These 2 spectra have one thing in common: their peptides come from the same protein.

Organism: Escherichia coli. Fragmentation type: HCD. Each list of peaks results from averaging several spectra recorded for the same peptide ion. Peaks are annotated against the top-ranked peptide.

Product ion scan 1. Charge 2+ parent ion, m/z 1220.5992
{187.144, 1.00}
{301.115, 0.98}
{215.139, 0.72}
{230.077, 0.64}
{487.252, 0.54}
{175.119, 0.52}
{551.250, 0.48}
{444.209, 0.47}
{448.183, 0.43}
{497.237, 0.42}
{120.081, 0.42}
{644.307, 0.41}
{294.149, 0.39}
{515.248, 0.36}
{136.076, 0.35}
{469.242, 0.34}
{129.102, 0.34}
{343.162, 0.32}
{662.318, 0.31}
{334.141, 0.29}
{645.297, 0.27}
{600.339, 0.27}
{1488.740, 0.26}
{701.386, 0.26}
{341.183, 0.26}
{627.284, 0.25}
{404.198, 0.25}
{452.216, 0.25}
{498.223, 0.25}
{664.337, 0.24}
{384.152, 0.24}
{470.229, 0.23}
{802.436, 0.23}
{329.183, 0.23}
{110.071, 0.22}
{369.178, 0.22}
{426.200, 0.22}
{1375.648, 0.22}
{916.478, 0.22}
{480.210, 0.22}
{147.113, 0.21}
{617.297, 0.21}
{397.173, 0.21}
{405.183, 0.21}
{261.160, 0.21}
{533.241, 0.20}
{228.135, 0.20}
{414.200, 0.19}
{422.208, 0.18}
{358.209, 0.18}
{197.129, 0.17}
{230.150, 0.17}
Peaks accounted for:
- 147.113: y1+ +K
- 294.149: y2+ +M(ox)
- 422.208: y3+ +Q
- 551.250: y4+ +E
- 664.337: y5+ +I
- 215.139: b2+ +TL
- 329.183: b3+ +N
- 444.209: b4+ +D
- 515.248: b5+ +A
- 662.318: b6+ +F
- 129.102: y1-H2O+
- 230.150: y2-CH4SO+
- 358.209: y3-CH4SO+
- 404.198: y3-H2O+
- 405.183: y3-NH3+
- 533.241: y4-H2O+
- 600.339: y5-CH4SO+
- 701.386: y6-CH4SO+
- 802.436: y7-CH4SO+
- 916.478: y8-CH4SO+
- 1375.648: y12-CH4SO+
- 1488.740: y13-CH4SO+
- 197.129: b2-H2O+
- 426.200: b4-H2O+
- 497.237: b5-H2O+
- 498.223: b5-NH3+
- 644.307: b6-H2O+
- 187.144: a2+
- 487.252: a5+
- 228.135: int. LN
- 230.077: int. ND
- 261.160: int. FI
- 301.115: int. NDA
- 334.141: int. DAF
- 343.162: int. LND
- 414.200: int. LNDA
- 448.183: int. NDAF
- 120.081: Imm-F
First choice: TLNDAFIILDESQNTTIEQM(ox)K
P(correct): 0.99
Runners-up: none found

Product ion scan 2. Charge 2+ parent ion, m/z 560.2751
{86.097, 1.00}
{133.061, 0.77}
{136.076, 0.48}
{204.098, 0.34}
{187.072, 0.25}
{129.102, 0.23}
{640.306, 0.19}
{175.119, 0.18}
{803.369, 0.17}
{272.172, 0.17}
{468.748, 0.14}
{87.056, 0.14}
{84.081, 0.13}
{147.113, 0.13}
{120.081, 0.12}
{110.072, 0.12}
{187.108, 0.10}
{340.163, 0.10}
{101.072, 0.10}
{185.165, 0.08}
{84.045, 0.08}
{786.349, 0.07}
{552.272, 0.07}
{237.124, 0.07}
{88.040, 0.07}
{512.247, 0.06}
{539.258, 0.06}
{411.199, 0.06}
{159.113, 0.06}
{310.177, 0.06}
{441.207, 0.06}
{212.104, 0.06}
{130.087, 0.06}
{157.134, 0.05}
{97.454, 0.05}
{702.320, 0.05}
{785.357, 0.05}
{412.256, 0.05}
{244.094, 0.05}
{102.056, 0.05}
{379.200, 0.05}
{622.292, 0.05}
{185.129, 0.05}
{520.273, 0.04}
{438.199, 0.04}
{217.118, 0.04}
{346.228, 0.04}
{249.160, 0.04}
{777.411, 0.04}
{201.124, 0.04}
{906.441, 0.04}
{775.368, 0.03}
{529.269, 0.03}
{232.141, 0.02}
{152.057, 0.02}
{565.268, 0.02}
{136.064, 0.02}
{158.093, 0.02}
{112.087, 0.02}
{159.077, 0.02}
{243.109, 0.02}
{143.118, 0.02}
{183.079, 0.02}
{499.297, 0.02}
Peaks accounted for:
- 133.061: y1+ +N
- 204.098: y2+ +A
- 441.207: b4+
- 512.247: b5+ +A
- 640.306: b6+ +Q
- 803.369: b7+ +Y
- 187.072: y2-NH3+
- 622.292: b6-H2O+
- 785.357: b7-H2O+
- 786.349: b7-NH3+
- 775.368: a7+
- 157.134: int. IA-CO
- 185.129: int. IA
- 212.104: int. PN
- 243.109: int. NQ
- 340.163: int. PNQ
- 411.199: int. PNQA
- 539.258: int. PNQAQ
- 702.320: int. PNQAQY
- 84.045: Imm-Q-NH3
- 86.097: Imm-L/I
- 87.056: Imm-N
- 101.072: Imm-Q
- 136.076: Imm-Y
First choice: TPNQAQYIAN
P(correct): 0.99
Runners-up: none found

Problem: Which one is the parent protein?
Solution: PhoH-like protein (ybeZ, P0A9K3).

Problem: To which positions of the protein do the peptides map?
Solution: TPNQAQYIAN (122-131), TLNDAFIILDESQNTTIEQMK (233-253).

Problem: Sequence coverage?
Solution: 9%, that is 31 of 346 residues.